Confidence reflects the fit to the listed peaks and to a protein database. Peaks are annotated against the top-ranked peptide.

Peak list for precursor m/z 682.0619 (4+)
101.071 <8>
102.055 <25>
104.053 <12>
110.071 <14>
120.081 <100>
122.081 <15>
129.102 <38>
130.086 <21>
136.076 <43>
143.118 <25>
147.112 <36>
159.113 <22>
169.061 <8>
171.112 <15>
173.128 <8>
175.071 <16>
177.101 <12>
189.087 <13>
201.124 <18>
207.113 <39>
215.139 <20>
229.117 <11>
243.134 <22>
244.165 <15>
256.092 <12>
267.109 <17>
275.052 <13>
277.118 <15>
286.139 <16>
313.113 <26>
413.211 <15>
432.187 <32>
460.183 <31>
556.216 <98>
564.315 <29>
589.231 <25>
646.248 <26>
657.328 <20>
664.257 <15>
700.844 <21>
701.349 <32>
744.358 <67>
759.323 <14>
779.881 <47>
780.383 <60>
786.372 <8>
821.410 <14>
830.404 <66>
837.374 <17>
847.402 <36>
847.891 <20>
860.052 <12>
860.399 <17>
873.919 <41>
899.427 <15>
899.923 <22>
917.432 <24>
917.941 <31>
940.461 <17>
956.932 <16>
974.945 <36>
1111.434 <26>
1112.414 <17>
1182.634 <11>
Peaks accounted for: 147.112 = y1; 413.211 = y3; 207.113 = y3^2; 657.328 = y10^2; 700.844 = y11^2; 744.358 = y12^2; 779.881 = y13^2; 830.404 = y14^2; 873.919 = y15^2; 917.432 = y16^2; 974.945 = y17^2; 664.257 = b7; 129.102 = y1-18; 130.086 = y1-17; 821.410 = y14-18^2; 169.061 = b2-18; 256.092 = b3-18; 313.113 = b4-18; 460.183 = b5-18; 589.231 = b6-18; 646.248 = b7-18; 759.323 = b8-18; 102.055 = a1; 143.118 = internal-GL-28; 171.112 = internal-GL; 175.071 = internal-SS; 189.087 = internal-ST; 201.124 = internal-LD-28; 215.139 = internal-EL-28; 229.117 = internal-LD; 243.134 = internal-EL; 267.109 = internal-HE; 277.118 = internal-FE; 286.139 = internal-GLD; 104.053 = Imm-M; 110.071 = Imm-H; 120.081 = Imm-F; 701.349 = y11^2 iso1; 780.383 = y13^2 iso1; 917.941 = y16^2 iso1
First choice: EGSGFEGLDSSTASSMELEELRHEK
Conf.: 0.99
PTMs: none | Elemental formula: C112H177N31O46S | Monoisotopic mass: 2724.2185 Da | Error: +0.0 ppm | Backbone bonds with an ion: 11 of 24 | Protein match: Golgin subfamily A member 5 (GOLGA5, Q8TBA6) | Position in protein: 451-475

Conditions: The biological source of the sample is Homo sapiens. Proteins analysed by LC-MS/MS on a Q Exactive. Recorded for this sample: method: Q Exactive, LC-MS/MS. The digest was prepared with trypsin. The data were collected using HCD fragmentation.